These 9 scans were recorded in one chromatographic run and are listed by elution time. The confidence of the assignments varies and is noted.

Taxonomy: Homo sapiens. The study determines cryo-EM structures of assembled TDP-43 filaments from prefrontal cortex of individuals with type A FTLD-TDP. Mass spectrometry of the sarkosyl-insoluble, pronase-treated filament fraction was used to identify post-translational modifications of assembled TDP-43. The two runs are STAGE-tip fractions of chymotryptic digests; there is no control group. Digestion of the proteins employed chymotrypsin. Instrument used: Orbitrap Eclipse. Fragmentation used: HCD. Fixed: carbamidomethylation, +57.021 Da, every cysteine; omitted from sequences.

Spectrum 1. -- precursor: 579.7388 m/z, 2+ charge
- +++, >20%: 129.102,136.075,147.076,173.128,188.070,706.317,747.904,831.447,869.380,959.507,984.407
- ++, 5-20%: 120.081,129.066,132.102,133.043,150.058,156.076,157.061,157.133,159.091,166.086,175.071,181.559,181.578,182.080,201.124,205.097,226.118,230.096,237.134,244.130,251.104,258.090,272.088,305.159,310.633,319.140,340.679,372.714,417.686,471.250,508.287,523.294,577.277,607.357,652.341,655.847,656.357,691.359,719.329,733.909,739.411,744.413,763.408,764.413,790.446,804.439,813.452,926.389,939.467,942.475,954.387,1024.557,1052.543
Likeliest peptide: SSDYERSEW
Estimated confidence: 0.98
Explained peaks: 869.380 y6 | 984.407 y7 | 136.075 imm(Y) | 147.076 a2 | 706.317 y5 | 577.277 y4 | 175.071 b2 | 159.091 imm(W) | 205.097 y1 | 954.387 b8 | 272.088 b3-H2O | 926.389 a8 | 157.061 b2-H2O

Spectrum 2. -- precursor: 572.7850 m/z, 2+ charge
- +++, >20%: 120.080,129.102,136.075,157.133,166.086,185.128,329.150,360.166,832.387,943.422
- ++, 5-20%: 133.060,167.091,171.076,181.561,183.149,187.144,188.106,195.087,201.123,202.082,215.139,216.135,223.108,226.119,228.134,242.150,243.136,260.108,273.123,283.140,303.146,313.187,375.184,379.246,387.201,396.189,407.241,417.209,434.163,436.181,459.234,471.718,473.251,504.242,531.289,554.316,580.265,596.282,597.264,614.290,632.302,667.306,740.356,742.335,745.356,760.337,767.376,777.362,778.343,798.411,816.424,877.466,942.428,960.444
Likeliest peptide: AIQSKNSSYF
Estimated confidence: 0.95
Explained peaks: 136.075 imm(Y) | 157.133 a2 | 166.086 y1 | 120.080 imm(F) | 185.128 b2 | 329.150 y2 | 832.387 y7 | 943.422 y8-NH3 | 942.428 y8-H2O | 313.187 b3 | 960.444 y8 | 798.411 b8-H2O | 471.718 y8-H2O²⁺ | 816.424 b8 | 216.135 internal SK | 167.091 y1+i | 745.356 y6 | 242.150 internal IQ | 202.082 internal NS | 417.209 internal SKNS

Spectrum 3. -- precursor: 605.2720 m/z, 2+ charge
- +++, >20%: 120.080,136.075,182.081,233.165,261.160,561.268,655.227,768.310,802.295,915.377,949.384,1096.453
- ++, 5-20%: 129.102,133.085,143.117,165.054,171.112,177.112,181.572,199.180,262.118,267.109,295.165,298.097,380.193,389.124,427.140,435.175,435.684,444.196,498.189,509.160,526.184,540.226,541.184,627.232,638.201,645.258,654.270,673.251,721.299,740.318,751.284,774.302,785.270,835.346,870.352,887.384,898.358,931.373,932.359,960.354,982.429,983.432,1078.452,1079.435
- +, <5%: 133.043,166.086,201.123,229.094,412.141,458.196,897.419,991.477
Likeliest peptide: IFNNCHELY
Estimated confidence: 0.99
Explained peaks: 233.165 a2 | 120.080 imm(F) | 949.384 y7 | 915.377 b7 | 1096.453 y8 | 561.268 y4 | 261.160 b2 | 136.075 imm(Y) | 182.081 y1 | 526.184 internal NNCH | 898.358 b7-NH3 | 932.359 y7-NH3 | 541.184 internal NCHE | 835.346 y6 | 887.384 a7 | 427.140 internal CHE | 267.109 internal HE | 1079.435 y8-NH3 | 721.299 y5 | 298.097 internal CH | 380.193 internal HEL | 295.165 y2 | 389.124 internal NNC | 262.118 internal FN | 931.373 y7-H2O | 1078.452 y8-H2O | 540.226 internal CHEL | 412.141 internal NCH | 458.196 b7²⁺ | 229.094 internal NN | 133.043 imm(C(cam))

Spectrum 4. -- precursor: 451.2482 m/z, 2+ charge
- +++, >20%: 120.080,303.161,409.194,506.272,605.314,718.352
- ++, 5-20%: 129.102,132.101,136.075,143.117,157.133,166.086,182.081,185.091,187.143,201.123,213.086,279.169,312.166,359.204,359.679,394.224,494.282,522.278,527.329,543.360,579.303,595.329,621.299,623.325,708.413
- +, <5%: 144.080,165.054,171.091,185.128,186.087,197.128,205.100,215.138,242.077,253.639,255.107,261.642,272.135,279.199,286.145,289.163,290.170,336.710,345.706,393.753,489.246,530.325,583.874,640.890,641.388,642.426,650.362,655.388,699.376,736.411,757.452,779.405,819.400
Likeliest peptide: DRHITIF
Estimated confidence: 0.75
Explained peaks: 409.194 b3 | 303.161 b5-H2O²⁺ | 120.080 imm(F) | 605.314 b5-H2O | 623.325 b5 | 166.086 y1 | 312.166 b5²⁺ | 522.278 b4 | 708.413 a6 | 494.282 a4 | 279.169 y2 | 595.329 a5 | 272.135 b2 | 261.642 b4²⁺ | 255.107 b2-NH3 | 736.411 b6

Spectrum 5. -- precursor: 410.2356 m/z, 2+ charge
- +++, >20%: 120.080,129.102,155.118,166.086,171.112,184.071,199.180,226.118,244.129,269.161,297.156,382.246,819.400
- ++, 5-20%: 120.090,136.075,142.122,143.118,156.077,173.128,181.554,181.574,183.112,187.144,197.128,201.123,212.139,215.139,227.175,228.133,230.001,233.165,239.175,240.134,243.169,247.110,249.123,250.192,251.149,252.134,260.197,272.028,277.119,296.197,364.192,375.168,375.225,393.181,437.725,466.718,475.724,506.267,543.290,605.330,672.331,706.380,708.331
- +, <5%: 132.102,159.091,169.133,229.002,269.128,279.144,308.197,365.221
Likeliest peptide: LTVLMKD
Estimated confidence: 0.60
Next best: ITVMDKL - 0.25
More than one peptide fits the precursor and some of the fragments.
Explained peaks under the best match: 244.129 y2-H2O | 187.144 a2 | 296.197 b3-H2O | 506.267 y4 | 215.139 b2 | 197.128 b2-H2O | 605.330 y5 | 706.380 y6 | 375.168 y3-H2O | 393.181 y3

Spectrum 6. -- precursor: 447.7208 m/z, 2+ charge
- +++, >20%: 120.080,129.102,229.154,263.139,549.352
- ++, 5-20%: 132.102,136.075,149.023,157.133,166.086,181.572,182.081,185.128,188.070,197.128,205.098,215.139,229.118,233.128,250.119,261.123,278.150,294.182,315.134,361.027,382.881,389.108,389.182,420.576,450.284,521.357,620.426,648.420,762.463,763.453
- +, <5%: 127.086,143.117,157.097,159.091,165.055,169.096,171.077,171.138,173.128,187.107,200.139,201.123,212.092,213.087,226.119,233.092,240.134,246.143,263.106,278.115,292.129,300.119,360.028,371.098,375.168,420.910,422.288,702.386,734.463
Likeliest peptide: unassigned

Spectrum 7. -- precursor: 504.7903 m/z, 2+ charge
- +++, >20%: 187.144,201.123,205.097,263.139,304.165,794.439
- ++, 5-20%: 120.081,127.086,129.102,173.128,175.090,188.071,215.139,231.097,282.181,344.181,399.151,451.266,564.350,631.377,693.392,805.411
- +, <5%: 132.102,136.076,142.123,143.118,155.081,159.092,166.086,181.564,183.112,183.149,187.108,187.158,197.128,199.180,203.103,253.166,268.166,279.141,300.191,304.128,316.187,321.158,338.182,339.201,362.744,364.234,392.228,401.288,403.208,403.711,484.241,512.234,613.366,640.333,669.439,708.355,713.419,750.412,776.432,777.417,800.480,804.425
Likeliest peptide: TITEIIRY
Estimated confidence: 0.98
Explained peaks: 794.439 y6 | 187.144 a2 | 564.350 y4 | 215.139 b2 | 693.392 y5 | 451.266 y3 | 231.097 internal TE | 344.181 internal ITE | 338.182 y2 | 203.103 internal TE-CO | 321.158 y2-NH3 | 776.432 y6-H2O | 316.187 b3 | 197.128 b2-H2O | 136.076 imm(Y) | 777.417 y6-NH3

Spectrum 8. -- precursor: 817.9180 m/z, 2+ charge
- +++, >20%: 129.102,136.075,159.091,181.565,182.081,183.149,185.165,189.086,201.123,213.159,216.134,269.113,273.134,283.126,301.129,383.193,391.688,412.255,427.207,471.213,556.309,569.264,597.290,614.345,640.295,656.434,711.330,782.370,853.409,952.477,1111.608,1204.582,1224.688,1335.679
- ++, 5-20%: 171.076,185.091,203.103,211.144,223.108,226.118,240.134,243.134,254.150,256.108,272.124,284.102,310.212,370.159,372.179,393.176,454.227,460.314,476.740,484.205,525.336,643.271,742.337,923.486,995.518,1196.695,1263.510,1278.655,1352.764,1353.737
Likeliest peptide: VLPIGDADAAAAVTTSY
Estimated confidence: 0.90
Explained peaks: 269.113 y2 | 182.081 y1 | 185.165 a2 | 136.075 imm(Y) | 213.159 b2 | 471.213 y4 | 923.486 b10 | 370.159 y3 | 310.212 b3

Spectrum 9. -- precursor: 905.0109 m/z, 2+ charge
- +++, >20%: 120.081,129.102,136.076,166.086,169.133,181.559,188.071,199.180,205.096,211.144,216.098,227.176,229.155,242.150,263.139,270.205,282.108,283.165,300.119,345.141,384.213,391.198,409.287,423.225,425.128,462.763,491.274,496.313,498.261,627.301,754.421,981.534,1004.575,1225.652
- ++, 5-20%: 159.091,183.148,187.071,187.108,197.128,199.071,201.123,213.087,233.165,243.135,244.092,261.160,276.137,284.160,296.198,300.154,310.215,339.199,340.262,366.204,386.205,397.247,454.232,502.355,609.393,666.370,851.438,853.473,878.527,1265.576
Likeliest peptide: unidentified